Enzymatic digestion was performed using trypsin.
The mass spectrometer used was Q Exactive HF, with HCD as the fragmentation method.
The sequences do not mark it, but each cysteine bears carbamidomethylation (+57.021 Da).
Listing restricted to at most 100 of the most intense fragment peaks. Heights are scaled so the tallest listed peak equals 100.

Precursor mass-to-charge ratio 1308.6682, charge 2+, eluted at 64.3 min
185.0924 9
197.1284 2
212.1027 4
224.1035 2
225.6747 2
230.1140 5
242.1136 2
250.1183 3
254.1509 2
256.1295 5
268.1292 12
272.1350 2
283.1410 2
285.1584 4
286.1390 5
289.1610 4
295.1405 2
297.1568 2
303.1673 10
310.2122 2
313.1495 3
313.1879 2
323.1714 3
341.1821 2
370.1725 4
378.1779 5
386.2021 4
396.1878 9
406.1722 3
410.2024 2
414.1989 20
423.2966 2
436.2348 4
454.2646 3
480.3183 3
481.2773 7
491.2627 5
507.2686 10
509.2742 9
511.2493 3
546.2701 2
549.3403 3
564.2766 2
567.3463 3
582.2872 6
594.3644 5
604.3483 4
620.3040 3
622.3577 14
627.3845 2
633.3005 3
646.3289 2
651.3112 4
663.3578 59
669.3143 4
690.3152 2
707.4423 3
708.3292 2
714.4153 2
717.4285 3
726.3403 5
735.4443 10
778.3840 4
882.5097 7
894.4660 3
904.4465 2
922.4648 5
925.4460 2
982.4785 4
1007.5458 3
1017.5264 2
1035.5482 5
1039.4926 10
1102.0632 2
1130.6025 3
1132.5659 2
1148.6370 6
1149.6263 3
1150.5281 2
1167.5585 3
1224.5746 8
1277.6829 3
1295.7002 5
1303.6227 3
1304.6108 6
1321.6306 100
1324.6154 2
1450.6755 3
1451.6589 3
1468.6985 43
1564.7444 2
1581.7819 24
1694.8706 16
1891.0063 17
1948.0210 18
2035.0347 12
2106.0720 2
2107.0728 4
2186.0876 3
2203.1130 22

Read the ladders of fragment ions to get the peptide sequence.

Neutral precursor mass: 2615.322 Da, from m/z 1308.6682 at charge 2+.

In the y series, reading runs from the C-terminus and begins at water plus a proton (19.018):
y2 289.1610: +270.1432 = a gap that fits N + R (order open)
y3 436.2348: +147.0738 = F
y4 507.2686: +71.0338 = A
y(n) 663.3578: +156.0892 = a gap that fits R, or G + V (order open)
y(n) 778.3840: +115.0262 = D
y(n) 925.4460: +147.0620 = F
y(n) 982.4785: +57.0325 = G
y(n) 1039.4926: +57.0141 = G
y(n) 1167.5585: +128.0659 = Q
y(n) 1224.5746: +57.0161 = G
y(n) 1321.6306: +97.0560 = P
y(n) 1468.6985: +147.0679 = F
y(n) 1581.7819: +113.0834 = L/I
y(n) 1694.8706: +113.0887 = L/I
y(n) 1891.0063: +196.1357 = a gap that fits P + V (order open)
y(n) 1948.0210: +57.0147 = G
y(n) 2035.0347: +87.0137 = S
y(n) 2106.0720: +71.0373 = A
y(n) 2203.1130: +97.0410 = P
What is left from the last y ion to MH+: 413.22 = an unresolved gap

b series, read from the N-terminus, beginning at a proton (1.007):
b2 185.0924: +184.0851 = a gap that fits P + S (order open)
b3 286.1390: +101.0466 = T
b4 414.1989: +128.0599 = Q
b5 511.2493: +97.0504 = P
b6 582.2872: +71.0379 = A
b7 669.3143: +87.0271 = S
b8 726.3403: +57.0260 = G
b10 922.4648: +196.1245 = a gap that fits P + V (order open)
b11 1035.5482: +113.0834 = L/I
b12 1148.6370: +113.0888 = L/I
b13 1295.7002: +147.0632 = F

Result: <gap 184.0851>TQPASG<gap 196.1245>LLFPGQGGFD<gap 156.0892>AF<gap 270.1432>, incomplete where a mass is shown. Mass does not tell L from I, so L stands for either.

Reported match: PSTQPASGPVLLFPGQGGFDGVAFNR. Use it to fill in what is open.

- PS: calculated 184.085, observed 184.0851
- PV: calculated 196.121, observed 196.1245
- GV: calculated 156.090, observed 156.0892
- NR: calculated 270.144, observed 270.1432
Its calculated mass is 2615.313 Da, and the precursor gives 2615.322.

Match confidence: very high
Assignments: 185.0924: b2, 197.1284: PV internal, 212.1027: TQ-18 internal, 224.1035: SGP-18 internal, 230.1140: TQ internal, 242.1136: SGP internal, 254.1509: GPV internal, 256.1295: PAS internal, 268.1292: b3-18, 272.1350: y2-17, 283.1410: PGQ internal, 286.1390: b3, 289.1610: y2, 297.1568: QPA internal, 310.2122: PVL internal, 313.1495: PASG internal, 341.1821: SGPV internal, 386.2021: a4, 396.1878: b4-18, 410.2024: PASGP internal, 414.1989: b4, 423.2966: PVLL internal, 436.2348: y3, 507.2686: y4, 509.2742: PASGPV internal, 511.2493: b5, 564.2766: b6-18, 582.2872: b6, 646.3289: y6-17, 651.3112: b7-18, 663.3578: y6, 669.3143: b7, 708.3292: b8-18, 726.3403: b8, 778.3840: y7, 894.4660: a10, 904.4465: b10-18, 922.4648: b10, 925.4460: y8, 982.4785: y9, 1007.5458: a11, 1017.5264: b11-18, 1035.5482: b11, 1039.4926: y10, 1102.0632: y22^2, 1130.6025: b12-18, 1148.6370: b12, 1150.5281: y11-17, 1167.5585: y11, 1224.5746: y12, 1277.6829: b13-18, 1295.7002: b13, 1303.6227: y13-18, 1304.6108: y13-17, 1321.6306: y13, 1450.6755: y14-18, 1451.6589: y14-17, 1468.6985: y14, 1564.7444: y15-17, 1581.7819: y15, 1694.8706: y16, 1891.0063: y18, 1948.0210: y19, 2035.0347: y20, 2106.0720: y21, 2107.0728: y21+i, 2186.0876: y22-17, 2203.1130: y22